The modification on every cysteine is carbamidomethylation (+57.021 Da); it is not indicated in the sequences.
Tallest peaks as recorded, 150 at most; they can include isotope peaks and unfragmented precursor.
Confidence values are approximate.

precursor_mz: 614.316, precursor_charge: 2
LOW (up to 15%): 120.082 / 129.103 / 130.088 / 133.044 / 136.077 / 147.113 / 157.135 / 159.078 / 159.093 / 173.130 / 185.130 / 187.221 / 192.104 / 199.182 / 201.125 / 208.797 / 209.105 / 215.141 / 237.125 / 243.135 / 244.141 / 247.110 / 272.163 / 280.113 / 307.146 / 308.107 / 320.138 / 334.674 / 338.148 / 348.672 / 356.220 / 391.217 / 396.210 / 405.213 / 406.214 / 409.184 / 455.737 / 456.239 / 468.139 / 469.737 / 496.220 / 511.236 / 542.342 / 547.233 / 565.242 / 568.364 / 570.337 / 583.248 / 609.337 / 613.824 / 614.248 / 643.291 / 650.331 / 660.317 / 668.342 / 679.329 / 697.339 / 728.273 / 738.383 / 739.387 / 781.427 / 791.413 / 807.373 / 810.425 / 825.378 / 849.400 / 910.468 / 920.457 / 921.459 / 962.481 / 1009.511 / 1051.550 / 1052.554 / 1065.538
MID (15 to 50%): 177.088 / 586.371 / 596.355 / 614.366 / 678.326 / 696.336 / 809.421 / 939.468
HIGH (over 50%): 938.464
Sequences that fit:
1. AEHASSLLELAS 0.99
Modifications: none
Formula: C52H86N14O20
Theoretical neutral mass: 1226.6143 Da
Bonds covered: 8 of 11
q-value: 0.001
Neutral mass: 1226.617 Da
Termini: one end was not made by the enzyme
Order taken from the database: A1-H3, A11-S12
Explained peaks: 157.135 is internal LA-CO, 159.078 is y2-H2O, 173.130 is internal SL-CO, 177.088 is y2, 185.130 is internal LA, 201.125 is internal SL, 209.105 is internal HA, 215.141 is internal LE-CO, 243.135 is internal LE, 244.141 is internal LE isotope, 272.163 is y3-H2O, 320.138 is b3-H2O, 338.148 is b3, 348.672 is b7++, 356.220 is internal LLE, 396.210 is b8-H2O++, 405.213 is b8++, 409.184 is b4, 469.737 is b9++, 496.220 is b5, 565.242 is b6-H2O, 583.248 is b6, 668.342 is a7, 678.326 is b7-H2O, 679.329 is b7-H2O isotope, 696.336 is b7, 697.339 is b7 isotope, 781.427 is a8, 791.413 is b8-H2O, 809.421 is b8, 810.425 is b8 isotope, 910.468 is a9, 920.457 is b9-H2O, 921.459 is b9-H2O isotope, 938.464 is b9, 939.468 is b9 isotope, 1051.550 is b10, 1052.554 is b10 isotope

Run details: Digestion enzyme: trypsin. MS2 spectra: HCD, acquired on Orbitrap Exploris 480.